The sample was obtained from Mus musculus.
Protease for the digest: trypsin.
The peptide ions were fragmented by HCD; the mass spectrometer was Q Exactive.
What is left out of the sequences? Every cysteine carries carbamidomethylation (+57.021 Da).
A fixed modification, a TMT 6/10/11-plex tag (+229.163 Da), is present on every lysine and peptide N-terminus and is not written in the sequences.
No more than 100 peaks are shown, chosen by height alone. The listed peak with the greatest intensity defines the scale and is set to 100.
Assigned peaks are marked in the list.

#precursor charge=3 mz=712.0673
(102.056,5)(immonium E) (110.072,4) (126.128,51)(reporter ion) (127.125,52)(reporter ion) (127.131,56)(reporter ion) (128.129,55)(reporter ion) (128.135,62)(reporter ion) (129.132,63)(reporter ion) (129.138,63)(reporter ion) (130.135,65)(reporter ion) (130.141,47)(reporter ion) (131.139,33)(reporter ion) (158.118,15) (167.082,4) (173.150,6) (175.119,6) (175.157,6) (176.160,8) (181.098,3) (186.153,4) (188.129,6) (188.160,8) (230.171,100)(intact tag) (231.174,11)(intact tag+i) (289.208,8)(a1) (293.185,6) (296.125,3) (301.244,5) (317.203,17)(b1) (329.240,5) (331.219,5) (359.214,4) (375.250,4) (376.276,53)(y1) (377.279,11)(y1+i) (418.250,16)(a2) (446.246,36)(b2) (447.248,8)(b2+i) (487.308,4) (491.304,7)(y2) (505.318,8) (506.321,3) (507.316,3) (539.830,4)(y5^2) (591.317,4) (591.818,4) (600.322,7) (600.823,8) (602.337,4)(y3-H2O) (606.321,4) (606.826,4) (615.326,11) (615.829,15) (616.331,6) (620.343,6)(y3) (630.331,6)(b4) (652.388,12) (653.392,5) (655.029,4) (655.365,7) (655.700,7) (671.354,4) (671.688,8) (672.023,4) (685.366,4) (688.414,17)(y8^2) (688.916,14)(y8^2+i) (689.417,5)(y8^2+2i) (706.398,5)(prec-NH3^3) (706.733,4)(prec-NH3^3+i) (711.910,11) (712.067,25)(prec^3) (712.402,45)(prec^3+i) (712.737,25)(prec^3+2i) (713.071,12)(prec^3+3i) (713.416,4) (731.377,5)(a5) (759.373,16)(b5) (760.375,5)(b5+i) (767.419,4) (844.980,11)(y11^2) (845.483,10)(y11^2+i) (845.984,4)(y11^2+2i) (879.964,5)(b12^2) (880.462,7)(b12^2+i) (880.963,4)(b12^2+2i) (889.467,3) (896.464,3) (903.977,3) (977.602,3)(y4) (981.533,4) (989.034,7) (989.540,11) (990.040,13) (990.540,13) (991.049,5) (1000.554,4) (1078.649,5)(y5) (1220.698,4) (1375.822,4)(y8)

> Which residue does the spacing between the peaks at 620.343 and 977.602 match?
Delta = 357.259; match: lysine (K) with a TMT 6/10/11-plex tag (residue mass 357.258).

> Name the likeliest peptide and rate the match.
1. SEPSEPTVTKEDK [99%]

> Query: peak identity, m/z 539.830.
m/z 539.830 represents y5^2, namely the last 5 residues (TKEDK), charge 2+.

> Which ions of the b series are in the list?
b1, b2, b4, b5 and b12.

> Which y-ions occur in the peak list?
y1, y2, y3, y4, y5, y8 and y11.